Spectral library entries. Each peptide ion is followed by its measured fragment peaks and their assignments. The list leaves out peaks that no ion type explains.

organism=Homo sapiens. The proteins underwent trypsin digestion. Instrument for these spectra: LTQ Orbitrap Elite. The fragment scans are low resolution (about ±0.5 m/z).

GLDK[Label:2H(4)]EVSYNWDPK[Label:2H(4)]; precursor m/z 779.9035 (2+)
#1 (248.05 26.8) = y(2)
#2 (529.21 6.1) = b(5)-H2O
#3 (547.43 9.9) = b(5)
#4 (637.28 8.7) = y(10)++
#5 (646.38 11.5) = b(6)
#6 (663.32 6.1) = y(5)
#7 (695.03 13.7) = y(11)++
#8 (770.70 26.7) = p-H2O++
#9 (826.30 6.9) = y(6)
#10 (913.45 26.6) = y(7)
#11 (914.51 8.7) = y(7) 13C
#12 (1012.49 18.6) = y(8)
#13 (1013.59 9.4) = y(8) 13C
#14 (1141.52 19.1) = y(9)
#15 (1142.52 8.5) = y(9) 13C
#16 (1294.52 6.2) = b(11)-NH3
#17 (1311.60 100.0) = b(11)
#18 (1312.63 57.1) = b(11) 13C
Conf.: very strong, 99%

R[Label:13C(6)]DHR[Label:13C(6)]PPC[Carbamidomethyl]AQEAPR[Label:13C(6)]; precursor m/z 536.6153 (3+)
#1 (181.11 2.8) = y(1)
#2 (278.06 16.5) = y(2) or b(2)
#3 (289.21 2.4) = b(4)++
#4 (349.21 11.8) = y(3)
#5 (415.20 2.1) = b(3)
#6 (516.66 22.6) = y(9)++
#7 (606.22 2.9) = y(5)
#8 (630.64 22.2) = b(10)++
#9 (666.12 100.0) = y(11)++ or b(11)++
#10 (723.32 4.4) = y(12)++
#11 (934.43 2.0) = y(8)
#12 (1031.42 4.3) = y(9)
#13 (1032.45 1.9) = y(9) 13C
Conf.: very strong, 99%